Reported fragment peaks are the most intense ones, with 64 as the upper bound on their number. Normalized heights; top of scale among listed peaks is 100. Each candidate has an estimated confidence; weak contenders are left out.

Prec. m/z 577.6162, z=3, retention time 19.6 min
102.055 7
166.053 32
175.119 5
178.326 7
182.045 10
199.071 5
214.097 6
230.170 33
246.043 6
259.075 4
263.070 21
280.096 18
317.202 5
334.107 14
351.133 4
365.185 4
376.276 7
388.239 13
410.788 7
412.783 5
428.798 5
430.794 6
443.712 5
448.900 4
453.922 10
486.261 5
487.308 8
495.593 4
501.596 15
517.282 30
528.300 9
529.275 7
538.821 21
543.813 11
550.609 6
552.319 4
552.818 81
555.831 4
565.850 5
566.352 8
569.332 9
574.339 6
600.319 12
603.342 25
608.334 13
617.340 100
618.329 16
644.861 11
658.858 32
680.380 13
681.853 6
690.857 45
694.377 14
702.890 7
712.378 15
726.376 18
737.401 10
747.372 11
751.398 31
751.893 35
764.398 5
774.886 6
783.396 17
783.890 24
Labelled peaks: 166.05: y_1 | 280.10: y_2 | 351.13: y_3 | 317.20: b_1 | 388.24: b_2 | 517.28: b_3 | 618.33: b_4 | 747.37: b_5 | 552.82: b_6²⁺ | 617.34: b_7²⁺ | 690.86: b_8²⁺ | 726.38: b_9²⁺ | 783.40: b_10²⁺ | 263.07: y_2-NH3 | 334.11: y_3-NH3 | 600.32: b_4-H2O | 543.81: b_6-H2O²⁺ | 608.33: b_7-H2O²⁺ | 681.85: b_8-H2O²⁺ | 774.89: b_10-NH3²⁺ | 487.31: int EK(+229.16) | 102.06: Imm-E | 230.17: cleaved tag
Leading candidate: (+229.16)-SAETEK(+229.16)EM(+15.99)ANM(+15.99)
Match confidence: almost certain
Not ruled out: none in contention
Modified residues: a TMT 6/10/11-plex tag on the N-terminus, a TMT 6/10/11-plex tag on K6, oxidation on M8 and oxidation on M11 | Molecular formula: C64[13C]8H121N15[15N]2O27S2 | Calculated mass: 1729.8268 Da | Precursor neutral mass: 1729.827 Da | Stretches of unproven order: none

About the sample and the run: Species: Mus musculus. Experimental condition: strain: C57BL/6J; material: quadriceps muscle; extract: TiO2 phosphopeptide enrichment (acetyl-lysine flow-through); sex: male; mixed groups: young, aged, aged + Corylin, pooled reference. Peptides were produced with trypsin as the protease. The mass spectrometer used for acquisition was Orbitrap Fusion Lumos.